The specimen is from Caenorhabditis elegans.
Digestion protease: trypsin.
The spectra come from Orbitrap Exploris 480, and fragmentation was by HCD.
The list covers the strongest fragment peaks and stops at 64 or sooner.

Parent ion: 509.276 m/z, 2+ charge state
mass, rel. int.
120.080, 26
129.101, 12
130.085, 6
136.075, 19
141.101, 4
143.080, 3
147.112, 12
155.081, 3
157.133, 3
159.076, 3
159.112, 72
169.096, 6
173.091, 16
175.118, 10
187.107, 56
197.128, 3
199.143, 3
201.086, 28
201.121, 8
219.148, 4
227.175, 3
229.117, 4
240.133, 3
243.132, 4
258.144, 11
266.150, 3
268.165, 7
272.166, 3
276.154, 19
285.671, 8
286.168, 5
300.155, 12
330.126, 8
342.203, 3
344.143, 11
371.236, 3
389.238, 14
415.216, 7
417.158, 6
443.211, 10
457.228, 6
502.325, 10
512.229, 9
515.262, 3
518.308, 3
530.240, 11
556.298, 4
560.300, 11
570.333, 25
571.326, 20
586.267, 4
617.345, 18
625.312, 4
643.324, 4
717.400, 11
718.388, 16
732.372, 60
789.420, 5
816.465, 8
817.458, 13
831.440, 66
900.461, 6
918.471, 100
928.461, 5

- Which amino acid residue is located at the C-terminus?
  Lysine, written K.

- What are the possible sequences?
  1) VSVDDLIEK (firm, 99%)

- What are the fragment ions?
  - 918.471: y8
- 159.112: a2
- 831.440: y7
- 732.372: y6
- 187.107: b2
- 276.154: y2
- 617.345: y5
- 389.238: y3
- 129.101: y1-H2O
- 147.112: y1
- 344.143: int DDL
- 258.144: y2-H2O
- 443.211: int VDDL
- 502.325: y4
- 201.121: int DL-CO
- 330.126: int VDD
- 268.165: b3-H2O
- 169.096: b2-H2O
- 457.228: int DDLI
- 900.461: y8-H2O
- 130.085: y1-NH3
- 417.158: int SVDD
- 229.117: int DL
- 243.132: int IE
- 227.175: int LI